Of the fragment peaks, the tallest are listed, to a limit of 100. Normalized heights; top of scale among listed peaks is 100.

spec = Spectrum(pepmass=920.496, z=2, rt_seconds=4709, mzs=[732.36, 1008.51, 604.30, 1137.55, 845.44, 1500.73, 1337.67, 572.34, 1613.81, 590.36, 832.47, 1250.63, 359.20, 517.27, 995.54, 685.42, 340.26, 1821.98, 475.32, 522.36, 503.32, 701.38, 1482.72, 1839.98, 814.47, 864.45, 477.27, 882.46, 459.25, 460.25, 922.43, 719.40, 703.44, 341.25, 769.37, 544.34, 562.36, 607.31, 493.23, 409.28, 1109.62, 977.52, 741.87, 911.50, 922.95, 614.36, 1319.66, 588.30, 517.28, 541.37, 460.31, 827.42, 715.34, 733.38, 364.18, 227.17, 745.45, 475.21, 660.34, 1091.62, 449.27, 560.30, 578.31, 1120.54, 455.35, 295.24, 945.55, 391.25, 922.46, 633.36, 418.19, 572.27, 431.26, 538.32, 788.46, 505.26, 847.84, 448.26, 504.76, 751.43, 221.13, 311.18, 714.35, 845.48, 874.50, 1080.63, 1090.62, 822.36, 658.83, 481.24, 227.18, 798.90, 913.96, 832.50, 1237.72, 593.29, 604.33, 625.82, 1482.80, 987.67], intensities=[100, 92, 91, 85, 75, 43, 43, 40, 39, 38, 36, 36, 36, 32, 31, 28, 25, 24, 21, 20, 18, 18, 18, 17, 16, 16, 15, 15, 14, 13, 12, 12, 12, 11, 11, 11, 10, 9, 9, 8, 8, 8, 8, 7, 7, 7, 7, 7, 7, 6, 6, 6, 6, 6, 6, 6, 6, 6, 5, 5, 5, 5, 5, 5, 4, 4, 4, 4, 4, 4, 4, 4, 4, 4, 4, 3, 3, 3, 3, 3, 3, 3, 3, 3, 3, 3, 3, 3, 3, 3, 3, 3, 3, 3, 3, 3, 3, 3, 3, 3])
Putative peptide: LLIYSIEYLQSGTPSR [firm]
Elemental formula: C84H134N20O26
Theoretical neutral mass: 1838.9778 Da
Bond coverage: 12 of 15
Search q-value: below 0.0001
Observed mass: 1838.977 Da
Marked peaks:
359.20	y3
460.25	y4
517.27	y5
604.30	y6
732.36	y7
845.44	y8
1008.51	y9
504.76	y9^2
1137.55	y10
1250.63	y11
625.82	y11^2
1337.67	y12
1500.73	y13
1613.81	y14
227.17	b2
340.26	b3
503.32	b4
590.36	b5
703.44	b6
832.47	b7
995.54	b8
714.35	y7-H2O
715.34	y7-NH3
1319.66	y12-H2O
660.34	y12-H2O^2
1482.72	y13-H2O
741.87	y13-H2O^2
798.90	y14-NH3^2
572.34	b5-H2O
685.42	b6-H2O
814.47	b7-H2O
977.52	b8-H2O
1090.62	b9-H2O
475.32	a4
562.36	a5
911.50	precursor-H2O^2
1839.98	precursor
477.27	int. LIYS
493.23	int. YSIE
505.26	y9^2 M+1

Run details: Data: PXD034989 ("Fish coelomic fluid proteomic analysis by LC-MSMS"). The study characterises the proteome of rainbow trout coelomic fluid and looks for proteins that explain why salmonid eggs stay viable after ovulation. Coelomic fluid from three salmonid species was compared with ovarian fluid from non-salmonid fishes. Rainbow trout coelomic fluid was also fractionated by gel filtration and anion exchange, and the fractions that preserved egg viability were analysed. Enzyme used for proteolysis: trypsin. Mass spectrometer: timsTOF Pro.